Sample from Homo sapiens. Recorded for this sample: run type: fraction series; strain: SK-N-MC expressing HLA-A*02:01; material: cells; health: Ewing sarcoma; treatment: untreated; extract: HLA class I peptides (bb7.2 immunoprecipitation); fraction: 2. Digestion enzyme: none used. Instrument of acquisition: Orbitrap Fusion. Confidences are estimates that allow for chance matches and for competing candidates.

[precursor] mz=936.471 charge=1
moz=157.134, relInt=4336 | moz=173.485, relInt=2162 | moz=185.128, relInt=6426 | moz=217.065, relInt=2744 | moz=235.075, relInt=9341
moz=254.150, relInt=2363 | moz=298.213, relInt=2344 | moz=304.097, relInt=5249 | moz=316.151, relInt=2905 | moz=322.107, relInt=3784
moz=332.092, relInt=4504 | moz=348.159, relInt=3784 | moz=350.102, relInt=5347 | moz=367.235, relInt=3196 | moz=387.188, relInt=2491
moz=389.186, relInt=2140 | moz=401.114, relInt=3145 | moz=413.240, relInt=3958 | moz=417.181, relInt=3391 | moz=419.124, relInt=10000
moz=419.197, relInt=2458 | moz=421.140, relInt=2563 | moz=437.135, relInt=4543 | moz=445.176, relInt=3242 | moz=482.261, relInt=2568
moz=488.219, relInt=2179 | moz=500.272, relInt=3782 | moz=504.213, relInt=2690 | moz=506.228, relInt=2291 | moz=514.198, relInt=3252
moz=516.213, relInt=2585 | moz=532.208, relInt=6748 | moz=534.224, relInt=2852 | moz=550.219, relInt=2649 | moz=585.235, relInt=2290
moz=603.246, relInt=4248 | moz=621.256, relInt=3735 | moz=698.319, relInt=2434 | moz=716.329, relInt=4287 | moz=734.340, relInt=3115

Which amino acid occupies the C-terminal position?
Residue: alanine (A).

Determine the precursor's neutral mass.
935.464 Da, where the mass equals 1 times (m/z − 1.00728).

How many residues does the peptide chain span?
The peptide is 9 residues long.

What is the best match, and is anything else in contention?
ALIDSM(ox)SLA, probability 99%

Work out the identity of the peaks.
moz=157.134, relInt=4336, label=a2 | moz=173.485, relInt=2162, label=unknown | moz=185.128, relInt=6426, label=b2 | moz=217.065, relInt=2744, label=unknown | moz=235.075, relInt=9341, label=unknown
moz=254.150, relInt=2363, label=unknown | moz=298.213, relInt=2344, label=b3 | moz=304.097, relInt=5249, label=internal SM(ox)S-H2O | moz=316.151, relInt=2905, label=internal IDS | moz=322.107, relInt=3784, label=internal SM(ox)S
moz=332.092, relInt=4504, label=internal DSM(ox)-H2O | moz=348.159, relInt=3784, label=internal M(ox)SL | moz=350.102, relInt=5347, label=internal DSM(ox) | moz=367.235, relInt=3196, label=unknown | moz=387.188, relInt=2491, label=unknown
moz=389.186, relInt=2140, label=unknown | moz=401.114, relInt=3145, label=unknown | moz=413.240, relInt=3958, label=b4 | moz=417.181, relInt=3391, label=unknown | moz=419.124, relInt=10000, label=unknown
moz=419.197, relInt=2458, label=y4-H2O | moz=421.140, relInt=2563, label=unknown | moz=437.135, relInt=4543, label=internal DSM(ox)S | moz=445.176, relInt=3242, label=unknown | moz=482.261, relInt=2568, label=b5-H2O
moz=488.219, relInt=2179, label=unknown | moz=500.272, relInt=3782, label=b5 | moz=504.213, relInt=2690, label=unknown | moz=506.228, relInt=2291, label=y5-H2O | moz=514.198, relInt=3252, label=unknown
moz=516.213, relInt=2585, label=unknown | moz=532.208, relInt=6748, label=unknown | moz=534.224, relInt=2852, label=unknown | moz=550.219, relInt=2649, label=unknown | moz=585.235, relInt=2290, label=unknown
moz=603.246, relInt=4248, label=unknown | moz=621.256, relInt=3735, label=y6-H2O | moz=698.319, relInt=2434, label=unknown | moz=716.329, relInt=4287, label=b7-H2O | moz=734.340, relInt=3115, label=b7

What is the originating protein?
X-ray repair cross-complementing protein 5 (XRCC5, P13010), residues 456 to 464.

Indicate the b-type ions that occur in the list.
b2, b3, b4, b5 and b7.

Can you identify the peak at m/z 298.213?
The ion b3 accounts for m/z 298.213: the first 3 residues (ALI), charge 1+.